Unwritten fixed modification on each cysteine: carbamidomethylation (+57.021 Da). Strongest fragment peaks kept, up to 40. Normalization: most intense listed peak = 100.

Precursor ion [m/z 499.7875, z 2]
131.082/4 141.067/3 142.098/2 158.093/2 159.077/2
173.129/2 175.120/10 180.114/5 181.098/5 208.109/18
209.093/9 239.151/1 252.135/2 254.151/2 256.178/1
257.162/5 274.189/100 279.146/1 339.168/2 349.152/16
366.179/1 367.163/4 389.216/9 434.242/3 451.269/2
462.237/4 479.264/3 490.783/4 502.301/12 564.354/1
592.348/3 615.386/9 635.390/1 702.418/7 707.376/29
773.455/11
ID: QPASLLDVR
Conf.: very strong
Other possibilities: n/a
Elemental formula: C43H75N13O14
Calculated monoisotopic mass: 997.5556 Da
Error: +4.8 ppm
Explained intensity: 84%
Backbone bonds with an ion: 7 of 8
Precursor neutral mass: 997.560 Da
Peak annotations: 274.189 (y2), 707.376 (b7-H2O), 208.109 (b2-H2O), 502.301 (y4), 773.455 (y7), 175.120 (y1), 615.386 (y5), 209.093 (b2-NH3), 389.216 (y3), 702.418 (y6), 257.162 (y2-NH3), 367.163 (b4-NH3), 131.082 (int(AS-CO)), 490.783 (p-H2O++), 592.348 (b6-H2O), 141.067 (int(AS-H2O)), 479.264 (b5-H2O), 159.077 (int(AS)), 158.093 (y1-NH3), 366.179 (b4-H2O), 279.146 (b3-H2O), 256.178 (y2-H2O)

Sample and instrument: The sample was taken from Homo sapiens. Spectra were acquired by HCD fragmentation.